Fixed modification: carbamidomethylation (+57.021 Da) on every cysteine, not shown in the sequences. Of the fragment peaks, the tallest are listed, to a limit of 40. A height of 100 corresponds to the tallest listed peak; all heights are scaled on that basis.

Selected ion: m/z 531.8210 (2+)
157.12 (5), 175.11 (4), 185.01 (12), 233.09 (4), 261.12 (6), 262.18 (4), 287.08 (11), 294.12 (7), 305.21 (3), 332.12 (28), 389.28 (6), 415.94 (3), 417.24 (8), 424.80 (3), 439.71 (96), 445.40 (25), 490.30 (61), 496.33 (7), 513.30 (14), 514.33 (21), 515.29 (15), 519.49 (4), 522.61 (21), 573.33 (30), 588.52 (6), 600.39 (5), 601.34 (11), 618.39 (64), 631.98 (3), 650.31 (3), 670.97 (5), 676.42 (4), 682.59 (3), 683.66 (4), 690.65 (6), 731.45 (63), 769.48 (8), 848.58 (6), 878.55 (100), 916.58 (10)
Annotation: y2 +FK 294.12; y4 +PV 490.30; y5 +Q 618.39; y6 +L 731.45; y7 +F 878.55; y7++ 439.71; y8++ +L 496.33; b2 +AL 185.01; b3 +F 332.12; b4 +L 445.40; b5 +Q 573.33; b7 +PV 769.48; b8 +F 916.58; y5-H2O 600.39; y5-NH3 601.34; a2 157.12; a4 417.24; prec-H2O++ 522.61
Interpretation: ALFLQPVFK
P(correct): 99%
Modified residues: none | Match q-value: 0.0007 | Protein: Mannose-6-phosphate isomerase (NWMN_2541, A0A0H3KFC5) | Neutral mass: 1061.627 Da | Order taken from the database: P6-V7

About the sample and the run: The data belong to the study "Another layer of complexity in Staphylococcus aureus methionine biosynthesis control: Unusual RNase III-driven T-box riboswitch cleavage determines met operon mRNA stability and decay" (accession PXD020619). The biological source of the sample is Staphylococcus aureus subsp. aureus str. Newman. Recorded for this sample: strain: Newman; material: cells; medium: chemically defined medium without methionine; treatment: methionine addition after methionine deprivation; dose: 10 mM methionine. Protein cleavage by trypsin. The fragment scans are low resolution (about ±0.5 m/z).